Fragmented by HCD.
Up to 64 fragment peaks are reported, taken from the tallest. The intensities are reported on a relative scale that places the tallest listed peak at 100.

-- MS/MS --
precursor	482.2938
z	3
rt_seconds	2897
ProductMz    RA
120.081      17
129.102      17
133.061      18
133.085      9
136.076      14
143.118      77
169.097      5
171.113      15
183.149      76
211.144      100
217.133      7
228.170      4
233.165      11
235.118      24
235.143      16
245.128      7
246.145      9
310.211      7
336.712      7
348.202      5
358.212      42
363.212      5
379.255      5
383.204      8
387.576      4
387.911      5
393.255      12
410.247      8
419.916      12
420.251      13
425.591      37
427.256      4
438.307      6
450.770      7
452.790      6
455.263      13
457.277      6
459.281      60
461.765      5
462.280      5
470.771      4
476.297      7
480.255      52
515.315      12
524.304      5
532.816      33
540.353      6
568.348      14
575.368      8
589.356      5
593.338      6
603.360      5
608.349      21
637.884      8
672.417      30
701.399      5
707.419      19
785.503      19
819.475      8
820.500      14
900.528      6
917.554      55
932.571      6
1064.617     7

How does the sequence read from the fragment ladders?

A precursor at m/z 482.2938 with charge 3+ means a neutral mass of 1443.860 Da.

With water plus a proton (19.018) as the starting point, the y ladder from the C-terminus reads:
y1 133.061: +114.043 = N
y2 246.145: +113.084 = L/I
y3 383.204: +137.059 = H
y4 480.255: +97.051 = P
y5 608.349: +128.094 = K
y6 707.419: +99.070 = V
y7 820.500: +113.081 = L/I
y8 917.554: +97.054 = P
y9 1064.617: +147.063 = F
Beyond the last y ion, up to the whole peptide (MH+): 380.25 = unidentified residues

So far the sequence reads {380.25}FPLVKPHLN, with masses in place of the unread parts. Leu and Ile weigh the same, so both are written L.

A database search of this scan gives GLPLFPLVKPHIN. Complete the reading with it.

GLPL accounts for the 380.25 gap (calc. 380.242).
Whole peptide: calculated 1443.860 Da, measured 1443.860.

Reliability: very high
Peak annotations:
120.081: F immonium
133.061: y1
143.118: a2
171.113: b2
183.149: int LP-CO
211.144: int LP
217.133: int FP-CO
228.170: int VK
235.118: int PH
245.128: int FP
246.145: y2
310.211: int PLV
348.202: int PHI
358.212: int PLF
363.212: int KPH
383.204: y3
425.591: y11+++
438.307: int PLVK
450.770: y8-NH3++
455.263: int PLFP
457.277: int FPLV
459.281: y8++
462.280: int VKPH
476.297: int KPHI
480.255: y4
524.304: y9-NH3++
532.816: y9++
568.348: int PLFPL
589.356: y10++
608.349: y5
637.884: y11++
672.417: int PLVKPH
707.419: y6
820.500: y7
900.528: y8-NH3
917.554: y8
1064.617: y9